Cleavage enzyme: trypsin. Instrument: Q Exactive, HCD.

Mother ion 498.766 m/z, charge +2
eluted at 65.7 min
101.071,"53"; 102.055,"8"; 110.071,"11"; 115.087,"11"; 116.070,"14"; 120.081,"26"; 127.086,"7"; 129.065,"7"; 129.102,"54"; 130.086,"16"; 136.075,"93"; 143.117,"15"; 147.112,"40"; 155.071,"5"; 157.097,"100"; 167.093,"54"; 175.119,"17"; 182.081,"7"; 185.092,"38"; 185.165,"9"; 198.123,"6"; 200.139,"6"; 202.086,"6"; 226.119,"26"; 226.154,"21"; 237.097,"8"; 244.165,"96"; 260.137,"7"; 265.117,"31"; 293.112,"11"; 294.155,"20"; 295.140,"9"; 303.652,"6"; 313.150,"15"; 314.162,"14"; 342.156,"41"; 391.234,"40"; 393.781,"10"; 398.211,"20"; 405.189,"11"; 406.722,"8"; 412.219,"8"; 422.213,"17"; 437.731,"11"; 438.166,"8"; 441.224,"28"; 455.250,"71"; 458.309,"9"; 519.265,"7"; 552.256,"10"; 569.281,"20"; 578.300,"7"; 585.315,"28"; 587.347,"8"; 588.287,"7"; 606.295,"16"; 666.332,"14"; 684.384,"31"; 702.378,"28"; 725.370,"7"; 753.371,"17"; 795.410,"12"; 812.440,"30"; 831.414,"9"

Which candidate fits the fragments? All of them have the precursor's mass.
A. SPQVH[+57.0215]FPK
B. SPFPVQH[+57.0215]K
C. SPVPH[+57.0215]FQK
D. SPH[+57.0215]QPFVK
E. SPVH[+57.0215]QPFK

A fits best. The b and y ion matches total 14 for A, 5 for B, 5 for C, 5 for D and 8 for E.

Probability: 0.90
Peak assignments: 147.112 [y1 +K], 244.165 [y2 +P], 391.234 [y3 +F], 585.315 [y4 +H[+57.0215]], 684.384 [y5 +V], 812.440 [y6 +Q], 406.722 [y6(2+)], 455.250 [y7(2+) +P], 185.092 [b2 +SP], 313.150 [b3 +Q], 412.219 [b4 +V], 606.295 [b5 +H[+57.0215]], 303.652 [b5(2+)], 753.371 [b6 +F], 129.102 [y1-18], 130.086 [y1-17], 226.154 [y2-18], 795.410 [y6-17], 398.211 [y6-17(2+)], 295.140 [b3-18], 588.287 [b5-18], 157.097 [a2], 578.300 [a5], 725.370 [a6], 198.123 [internal PQ-28], 226.119 [internal PQ], 294.155 [internal VH[+57.0215]], 314.162 [internal H[+57.0215]F-28], 342.156 [internal H[+57.0215]F], 422.213 [internal QVH[+57.0215]], 441.224 [internal VH[+57.0215]F], 519.265 [internal PQVH[+57.0215]], 569.281 [internal QVH[+57.0215]F], 666.332 [internal PQVH[+57.0215]F], 101.071 [immonium Q], 110.071 [immonium H], 120.081 [immonium F]